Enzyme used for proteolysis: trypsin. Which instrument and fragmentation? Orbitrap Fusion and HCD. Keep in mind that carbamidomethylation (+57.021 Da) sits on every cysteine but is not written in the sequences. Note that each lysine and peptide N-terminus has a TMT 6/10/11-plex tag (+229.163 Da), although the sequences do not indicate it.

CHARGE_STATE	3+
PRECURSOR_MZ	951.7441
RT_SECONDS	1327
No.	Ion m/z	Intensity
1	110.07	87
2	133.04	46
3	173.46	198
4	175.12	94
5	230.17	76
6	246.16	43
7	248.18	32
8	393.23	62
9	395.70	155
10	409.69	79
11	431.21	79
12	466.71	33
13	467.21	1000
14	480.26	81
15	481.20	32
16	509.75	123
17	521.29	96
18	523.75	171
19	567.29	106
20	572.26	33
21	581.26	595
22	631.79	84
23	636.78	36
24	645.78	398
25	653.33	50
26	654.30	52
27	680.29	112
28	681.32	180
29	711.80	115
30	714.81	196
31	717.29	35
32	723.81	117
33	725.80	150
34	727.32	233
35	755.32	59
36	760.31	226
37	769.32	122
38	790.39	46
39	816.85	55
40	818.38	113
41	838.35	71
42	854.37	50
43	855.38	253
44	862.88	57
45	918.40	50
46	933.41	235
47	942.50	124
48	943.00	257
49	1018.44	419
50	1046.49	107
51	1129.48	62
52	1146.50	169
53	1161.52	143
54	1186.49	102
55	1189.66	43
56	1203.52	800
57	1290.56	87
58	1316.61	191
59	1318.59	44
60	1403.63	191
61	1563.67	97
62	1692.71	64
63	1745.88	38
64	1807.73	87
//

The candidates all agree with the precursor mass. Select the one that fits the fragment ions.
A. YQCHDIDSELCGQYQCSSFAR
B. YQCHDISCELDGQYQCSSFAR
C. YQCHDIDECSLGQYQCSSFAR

YQCHDIDECSLGQYQCSSFAR, labeled C.

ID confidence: high
Labelled peaks: b5++ 467.21, y10 1203.52, b7++ 581.26, y8 1018.44, b8++ 645.78, y7 855.38, b5 933.41, y6 727.32, b10-H2O++ 760.31, y11 1316.61, y12 1403.63, b3 681.32, b6++ 523.75, y9 1146.50, b9++ 725.80, b7 1161.52, b10++ 769.32, b4 818.38, b6 1046.49, y5 567.29, y10-NH3 1186.49, y13 1563.67, b2 521.29, y1 175.12, y15 1807.73, b8 1290.56, immonium H 110.07, y4 480.26, b4++ 409.69, cleaved tag 230.17, y7-NH3 838.35, y14 1692.71, b1 393.23, y9-NH3 1129.48, b11-H2O++ 816.85, b12++ 854.37, b13++ 918.40, a3 653.33, immonium C(cam) 133.04, a4 790.39, y2 246.16, b8-H2O++ 636.78, b9-NH3++ 717.29, b7-H2O++ 572.26, internal-HDID 481.20